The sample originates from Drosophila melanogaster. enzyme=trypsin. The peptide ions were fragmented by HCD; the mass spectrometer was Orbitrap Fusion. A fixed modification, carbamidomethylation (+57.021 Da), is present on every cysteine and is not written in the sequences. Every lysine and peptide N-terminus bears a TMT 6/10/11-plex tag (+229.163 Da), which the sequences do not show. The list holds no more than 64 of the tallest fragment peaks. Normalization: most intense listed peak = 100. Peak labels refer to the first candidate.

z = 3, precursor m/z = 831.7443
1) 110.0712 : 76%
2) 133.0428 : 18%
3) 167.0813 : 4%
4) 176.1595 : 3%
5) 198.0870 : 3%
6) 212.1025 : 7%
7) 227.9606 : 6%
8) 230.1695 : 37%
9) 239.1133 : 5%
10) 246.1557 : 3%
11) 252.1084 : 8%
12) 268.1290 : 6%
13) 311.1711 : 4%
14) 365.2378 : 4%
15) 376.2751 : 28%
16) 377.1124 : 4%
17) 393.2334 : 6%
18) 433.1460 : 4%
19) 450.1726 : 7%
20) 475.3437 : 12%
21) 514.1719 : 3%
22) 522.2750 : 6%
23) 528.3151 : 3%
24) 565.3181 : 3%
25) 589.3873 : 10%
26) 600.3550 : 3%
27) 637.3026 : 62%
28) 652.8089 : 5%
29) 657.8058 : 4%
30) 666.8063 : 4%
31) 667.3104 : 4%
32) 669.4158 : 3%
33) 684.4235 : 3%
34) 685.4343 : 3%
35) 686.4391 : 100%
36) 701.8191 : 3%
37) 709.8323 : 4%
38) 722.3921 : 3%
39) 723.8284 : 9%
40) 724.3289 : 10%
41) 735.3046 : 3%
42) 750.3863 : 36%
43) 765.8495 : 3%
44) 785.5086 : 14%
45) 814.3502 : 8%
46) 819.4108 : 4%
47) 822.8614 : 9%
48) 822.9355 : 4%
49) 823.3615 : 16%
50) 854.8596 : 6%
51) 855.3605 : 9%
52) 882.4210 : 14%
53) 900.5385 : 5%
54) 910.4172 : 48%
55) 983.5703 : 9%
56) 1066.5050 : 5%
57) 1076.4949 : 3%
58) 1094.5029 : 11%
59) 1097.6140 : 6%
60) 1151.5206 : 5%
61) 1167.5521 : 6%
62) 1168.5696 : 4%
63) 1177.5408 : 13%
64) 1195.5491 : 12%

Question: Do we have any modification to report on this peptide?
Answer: Yes. To be listed: oxidation on M11.

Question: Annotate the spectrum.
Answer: 376.2751 -> y1; 475.3437 -> y2; 589.3873 -> y3; 686.4391 -> y4; 785.5086 -> y5; 900.5385 -> y6; 393.2334 -> b1; 522.2750 -> b2; 637.3026 -> b3; 750.3863 -> b4; 910.4172 -> b5; 1094.5029 -> b7; 1195.5491 -> b8; 666.8063 -> b9++; 723.8284 -> b10++; 854.8596 -> b12++; 669.4158 -> y4-NH3; 983.5703 -> y7-CH4SO; 1097.6140 -> y8-CH4SO; 1076.4949 -> b7-H2O; 1177.5408 -> b8-H2O; 657.8058 -> b9-H2O++; 365.2378 -> a1; 722.3921 -> a4; 882.4210 -> a5; 1066.5050 -> a7; 1167.5521 -> a8; 212.1025 -> internal PN; 239.1133 -> internal TH; 252.1084 -> internal HN; 311.1711 -> internal VPN; 377.1124 -> internal NM(ox)D; 514.1719 -> internal HNM(ox)D; 110.0712 -> imm H; 133.0428 -> imm C(cam); 230.1695 -> whole tag; 667.3104 -> b9++ isotope; 724.3289 -> b10++ isotope; 855.3605 -> b12++ isotope

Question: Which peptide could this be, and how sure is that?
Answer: {"YEDICPSTHNM(ox)DVPNVK": "very high"}

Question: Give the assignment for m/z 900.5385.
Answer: The ion observed at m/z 900.5385 is y6. It represents the last 6 residues (DVPNVK), charge 1+.

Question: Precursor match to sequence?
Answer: Calculated m/z 831.7433 implies an error of +1.2 ppm.